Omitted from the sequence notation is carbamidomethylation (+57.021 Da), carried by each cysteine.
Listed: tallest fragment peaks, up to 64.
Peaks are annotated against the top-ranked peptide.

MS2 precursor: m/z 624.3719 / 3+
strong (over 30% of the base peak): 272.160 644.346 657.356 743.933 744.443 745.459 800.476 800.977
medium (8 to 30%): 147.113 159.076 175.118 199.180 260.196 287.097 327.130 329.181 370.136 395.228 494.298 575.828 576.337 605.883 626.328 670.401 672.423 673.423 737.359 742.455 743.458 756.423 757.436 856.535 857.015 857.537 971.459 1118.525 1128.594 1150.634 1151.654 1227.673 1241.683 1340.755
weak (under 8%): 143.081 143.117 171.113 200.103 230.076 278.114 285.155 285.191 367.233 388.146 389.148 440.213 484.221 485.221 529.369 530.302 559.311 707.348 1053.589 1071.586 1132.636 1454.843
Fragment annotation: 147.113 -> y1; 159.076 -> b2; 260.196 -> y2; 272.160 -> b3; 367.233 -> b4-H2O; 529.369 -> y5; 605.883 -> y11^2; 670.401 -> y12^2; 743.458 -> y7; 743.933 -> y13^2; 800.476 -> y14^2; 800.977 -> y14^2 iso1; 857.015 -> y15^2
Proposed peptides:
  SAIIFETPLRVDVAVLK	confident
Modified residues: none | Chemical formula: C87H147N21O24 | Monoisotopic mass: 1870.0928 Da | Mass error: +0.6 ppm | Bond coverage: 9 of 16 | Taxon: Homo sapiens | Precursor neutral mass: 1870.094 Da | Residues the ladder does not order: S1-A2, T7-R10, V11-D12, V13-V15

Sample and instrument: Sample from Homo sapiens. Experimental condition: strain: NB4; material: cells; medium: RPMI-1640; method: label-free nanoLC-MS/MS, Q Exactive, Top10 HCD. Note that fragmentation was by HCD.